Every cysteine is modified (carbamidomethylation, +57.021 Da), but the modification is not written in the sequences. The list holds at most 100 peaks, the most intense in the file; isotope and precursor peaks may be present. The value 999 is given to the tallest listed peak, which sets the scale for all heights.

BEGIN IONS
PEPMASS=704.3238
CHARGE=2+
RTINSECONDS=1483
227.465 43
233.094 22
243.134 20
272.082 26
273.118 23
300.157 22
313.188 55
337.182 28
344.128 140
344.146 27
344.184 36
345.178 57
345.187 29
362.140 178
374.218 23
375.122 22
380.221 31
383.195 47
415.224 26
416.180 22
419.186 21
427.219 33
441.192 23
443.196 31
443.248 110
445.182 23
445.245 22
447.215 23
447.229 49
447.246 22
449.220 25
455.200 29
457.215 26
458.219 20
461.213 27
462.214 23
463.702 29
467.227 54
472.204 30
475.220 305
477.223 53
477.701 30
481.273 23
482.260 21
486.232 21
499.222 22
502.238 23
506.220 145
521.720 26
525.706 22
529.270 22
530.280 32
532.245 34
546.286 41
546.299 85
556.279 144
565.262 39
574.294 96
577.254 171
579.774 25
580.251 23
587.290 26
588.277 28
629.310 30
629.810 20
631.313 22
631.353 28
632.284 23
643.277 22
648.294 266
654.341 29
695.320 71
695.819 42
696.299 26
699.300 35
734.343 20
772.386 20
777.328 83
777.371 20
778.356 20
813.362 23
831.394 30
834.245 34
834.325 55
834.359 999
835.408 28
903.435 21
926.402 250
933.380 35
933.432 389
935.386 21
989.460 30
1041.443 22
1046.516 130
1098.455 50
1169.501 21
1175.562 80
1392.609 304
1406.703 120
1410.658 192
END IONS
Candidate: MTELVGEAASEDR
Assignment confidence: confident
Formula: C56H94N16O24S
Theoretical neutral mass: 1406.6348 Da
Cleavages seen: 9 of 12
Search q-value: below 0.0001
Source protein: YicC-family protein (CCNA_01752, A0A0H3C858)
Neutral mass: 1406.633 Da
Marked peaks:
834.359 → y8
933.432 → y9
475.220 → b4
648.294 → y6
362.140 → b3
577.254 → y5
506.220 → y4
556.279 → b5-18
344.128 → b3-18
1046.516 → y10
443.248 → int. TELV
574.294 → b5
546.299 → a5
777.328 → y7
1175.562 → y11
695.320 → parent-18^2
447.229 → a4
695.819 → parent-18^2 13C
344.184 → int. TEL
831.394 → b8
989.460 → b10
588.277 → y11^2
457.215 → b4-18
579.774 → y11-17^2
273.118 → y2-17
631.313 → b6
233.094 → b2
419.186 → y3
243.134 → int. EL

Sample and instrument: The sample originates from Caulobacter vibrioides NA1000. Caulobacter vibrioides strains with mutated or truncated PcoB (outer membrane copper transporter) and PcoA were compared by proteomics of periplasmic/outer membrane fractions. The study asks how the PcoB N-terminal domain affects PcoA and PcoB abundance and stability. The digest was prepared with trypsin. MS/MS acquired on timsTOF Pro.